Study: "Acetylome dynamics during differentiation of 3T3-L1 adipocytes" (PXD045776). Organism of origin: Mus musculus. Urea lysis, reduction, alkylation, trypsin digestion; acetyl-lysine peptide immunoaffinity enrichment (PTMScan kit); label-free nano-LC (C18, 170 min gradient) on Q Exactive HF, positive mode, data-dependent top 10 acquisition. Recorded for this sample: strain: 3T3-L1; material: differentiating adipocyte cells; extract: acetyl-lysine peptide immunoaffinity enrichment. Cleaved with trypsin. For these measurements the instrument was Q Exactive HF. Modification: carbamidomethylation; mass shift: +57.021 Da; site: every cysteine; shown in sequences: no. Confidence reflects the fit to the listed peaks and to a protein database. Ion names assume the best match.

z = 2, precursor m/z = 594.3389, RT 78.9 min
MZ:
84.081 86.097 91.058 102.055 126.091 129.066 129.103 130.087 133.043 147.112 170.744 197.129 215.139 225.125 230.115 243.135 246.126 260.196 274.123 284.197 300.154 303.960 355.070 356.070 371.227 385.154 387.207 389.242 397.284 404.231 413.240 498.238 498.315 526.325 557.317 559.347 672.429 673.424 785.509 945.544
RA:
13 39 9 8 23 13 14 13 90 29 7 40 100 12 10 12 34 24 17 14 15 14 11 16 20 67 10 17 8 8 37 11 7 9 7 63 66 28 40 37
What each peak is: 147.11 -> y1 | 260.20 -> y2 | 389.24 -> y3 | 559.35 -> y4 | 672.43 -> y5 | 785.51 -> y6 | 945.54 -> y7 | 243.14 -> b2 | 129.10 -> y1-H2O | 130.09 -> y1-NH3 | 371.23 -> y3-H2O | 225.13 -> b2-H2O | 385.15 -> b3-H2O | 498.24 -> b4-H2O | 102.06 -> a1 | 215.14 -> a2 | 246.13 -> IC-CO internal | 274.12 -> IC internal | 284.20 -> LK[Acetyl] internal | 300.15 -> K[Acetyl]E internal | 387.21 -> ICL internal | 397.28 -> LLK[Acetyl] internal | 413.24 -> LK[Acetyl]E internal | 526.33 -> LLK[Acetyl]E internal | 84.08 -> immonium K-NH3 | 86.10 -> immonium L/I | 126.09 -> immonium K(ac)-NH3 | 133.04 -> immonium C(cam)
Proposed peptide: EICLLK[Acetyl]ELK (prob. 99%)
Molecular formula: C53H94N12O16S
Error: +0.1 ppm
Intensity explained: 83%
Cleavages seen: 7 of 8
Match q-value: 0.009
Measured neutral mass: 1186.663 Da
Order taken from the database: E1-I2